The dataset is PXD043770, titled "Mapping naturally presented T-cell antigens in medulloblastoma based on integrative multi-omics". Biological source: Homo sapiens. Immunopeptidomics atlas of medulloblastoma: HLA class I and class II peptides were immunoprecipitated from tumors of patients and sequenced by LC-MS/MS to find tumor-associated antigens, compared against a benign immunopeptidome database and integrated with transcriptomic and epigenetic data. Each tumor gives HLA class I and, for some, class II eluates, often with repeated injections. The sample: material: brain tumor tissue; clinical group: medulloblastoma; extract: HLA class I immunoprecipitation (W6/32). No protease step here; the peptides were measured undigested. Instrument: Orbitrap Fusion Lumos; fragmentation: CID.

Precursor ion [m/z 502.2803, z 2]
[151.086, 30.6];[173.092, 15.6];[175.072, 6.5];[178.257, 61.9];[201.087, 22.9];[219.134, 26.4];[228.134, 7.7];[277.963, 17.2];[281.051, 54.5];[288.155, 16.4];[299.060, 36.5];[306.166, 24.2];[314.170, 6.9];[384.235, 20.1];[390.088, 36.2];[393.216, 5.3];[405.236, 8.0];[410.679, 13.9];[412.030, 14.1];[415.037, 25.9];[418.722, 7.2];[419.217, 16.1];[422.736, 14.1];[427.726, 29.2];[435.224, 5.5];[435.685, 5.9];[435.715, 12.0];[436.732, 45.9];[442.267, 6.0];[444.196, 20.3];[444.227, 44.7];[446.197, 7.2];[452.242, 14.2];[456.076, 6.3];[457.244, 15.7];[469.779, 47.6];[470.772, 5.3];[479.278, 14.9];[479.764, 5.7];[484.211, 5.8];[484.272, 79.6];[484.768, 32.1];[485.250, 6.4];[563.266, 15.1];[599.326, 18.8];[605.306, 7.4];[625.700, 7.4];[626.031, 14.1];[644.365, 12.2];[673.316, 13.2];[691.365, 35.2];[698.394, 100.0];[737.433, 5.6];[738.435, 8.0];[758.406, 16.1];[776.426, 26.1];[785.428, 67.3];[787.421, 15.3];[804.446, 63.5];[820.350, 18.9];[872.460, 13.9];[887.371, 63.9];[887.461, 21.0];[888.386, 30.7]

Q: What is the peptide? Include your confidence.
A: VQRSQVSSI, probability 99%

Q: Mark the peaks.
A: 219.134 = y(2); 228.134 = b(2); 288.155 = y(3)-H2O; 306.166 = y(3); 384.235 = b(3); 393.216 = b(7)++; 405.236 = y(4); 427.726 = b(8)-H2O++; 436.732 = b(8)++; 599.326 = b(5); 698.394 = b(6); 776.426 = y(7); 785.428 = b(7); 872.460 = b(8); 887.461 = y(8)-NH3